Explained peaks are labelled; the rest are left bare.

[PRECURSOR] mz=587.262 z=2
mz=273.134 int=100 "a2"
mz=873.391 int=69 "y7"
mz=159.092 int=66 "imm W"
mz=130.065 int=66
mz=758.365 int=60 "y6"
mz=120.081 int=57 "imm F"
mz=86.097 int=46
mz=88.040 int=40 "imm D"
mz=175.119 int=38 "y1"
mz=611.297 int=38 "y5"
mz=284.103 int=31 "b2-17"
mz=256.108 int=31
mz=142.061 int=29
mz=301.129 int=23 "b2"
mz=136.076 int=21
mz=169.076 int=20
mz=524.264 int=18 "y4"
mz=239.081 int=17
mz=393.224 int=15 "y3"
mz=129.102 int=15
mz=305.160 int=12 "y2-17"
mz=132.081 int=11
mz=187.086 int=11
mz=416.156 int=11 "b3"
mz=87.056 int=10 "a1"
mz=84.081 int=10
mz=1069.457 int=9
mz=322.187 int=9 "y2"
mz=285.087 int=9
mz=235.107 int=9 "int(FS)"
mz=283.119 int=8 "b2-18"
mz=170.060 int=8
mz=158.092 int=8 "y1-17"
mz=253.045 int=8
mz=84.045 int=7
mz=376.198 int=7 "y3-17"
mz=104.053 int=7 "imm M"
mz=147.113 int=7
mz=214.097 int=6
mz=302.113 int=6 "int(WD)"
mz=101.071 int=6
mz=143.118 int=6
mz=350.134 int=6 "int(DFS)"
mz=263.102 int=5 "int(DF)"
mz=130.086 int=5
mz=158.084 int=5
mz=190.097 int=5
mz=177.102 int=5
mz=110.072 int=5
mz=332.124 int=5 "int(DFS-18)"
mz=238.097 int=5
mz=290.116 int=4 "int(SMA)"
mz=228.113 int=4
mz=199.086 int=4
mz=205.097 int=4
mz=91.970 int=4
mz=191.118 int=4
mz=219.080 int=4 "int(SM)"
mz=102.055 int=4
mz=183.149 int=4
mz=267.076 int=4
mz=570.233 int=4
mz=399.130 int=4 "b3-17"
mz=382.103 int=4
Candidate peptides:
- NWDFSMAFR, probability 99%
Mods: none
Matched intensity: 62%
Observed mass: 1172.509 Da
Stretches of unproven order: N1-W2

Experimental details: Proteolysis was carried out with trypsin. Acquisition details: instrument Q Exactive, fragmentation HCD.